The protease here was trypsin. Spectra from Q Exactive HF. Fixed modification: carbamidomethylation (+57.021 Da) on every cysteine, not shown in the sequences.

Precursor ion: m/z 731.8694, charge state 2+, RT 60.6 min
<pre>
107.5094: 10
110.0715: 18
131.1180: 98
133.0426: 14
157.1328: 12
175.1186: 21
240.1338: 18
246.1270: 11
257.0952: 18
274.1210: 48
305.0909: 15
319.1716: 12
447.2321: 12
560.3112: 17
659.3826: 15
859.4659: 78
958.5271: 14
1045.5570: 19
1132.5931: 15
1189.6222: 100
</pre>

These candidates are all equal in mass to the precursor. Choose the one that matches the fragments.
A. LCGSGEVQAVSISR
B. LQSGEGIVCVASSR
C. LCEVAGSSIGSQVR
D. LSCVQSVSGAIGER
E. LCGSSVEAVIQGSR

It is E, LCGSSVEAVIQGSR.

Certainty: 0.99
Ions assigned: 1189.6222 is y12, 859.4659 is y8, 274.1210 is b2, 175.1186 is y1, 1045.5570 is y10, 560.3112 is y5, 659.3826 is y6, 305.0909 is int(CGS), 1132.5931 is y11, 958.5271 is y9, 133.0426 is imm. C(cam), 319.1716 is y3, 447.2321 is y4, 246.1270 is a2